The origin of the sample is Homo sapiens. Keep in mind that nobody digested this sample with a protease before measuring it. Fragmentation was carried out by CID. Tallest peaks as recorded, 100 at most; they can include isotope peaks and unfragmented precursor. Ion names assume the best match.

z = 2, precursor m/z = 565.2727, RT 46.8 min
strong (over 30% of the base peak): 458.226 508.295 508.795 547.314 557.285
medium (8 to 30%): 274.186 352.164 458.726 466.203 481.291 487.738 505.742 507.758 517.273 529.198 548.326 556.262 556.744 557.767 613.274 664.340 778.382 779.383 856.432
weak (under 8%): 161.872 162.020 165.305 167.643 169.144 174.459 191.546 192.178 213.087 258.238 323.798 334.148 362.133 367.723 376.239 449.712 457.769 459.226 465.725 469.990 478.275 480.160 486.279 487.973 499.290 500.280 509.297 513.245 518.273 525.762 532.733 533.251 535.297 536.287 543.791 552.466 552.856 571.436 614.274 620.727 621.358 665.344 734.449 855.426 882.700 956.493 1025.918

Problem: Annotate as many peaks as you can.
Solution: y_8^2 (458.226), y_8^2 iso1 (458.726), y_5 (517.273), y_7 (778.382), prec-H2O^2 (556.262), y_6 (664.340), y_9^2 (507.758), b_5 (613.274), b_3 (352.164), y_7 iso1 (779.383), b_4 (466.203), y_5 iso1 (518.273), b_3-H2O (334.148), y_8-NH3^2 (449.712), y_8^2 iso2 (459.226), y_6 iso1 (665.344), b_5 iso1 (614.274)

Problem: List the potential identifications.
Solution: DVHNFPGTSR
Confidence: 99%

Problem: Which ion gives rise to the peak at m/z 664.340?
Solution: At m/z 664.340: y_6, corresponding to the last 6 residues (FPGTSR), charge 1+.

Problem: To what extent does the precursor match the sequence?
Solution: The theoretical m/z is 565.2729, which gives an error of -0.3 ppm.

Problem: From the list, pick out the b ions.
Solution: b3, b4 and b5.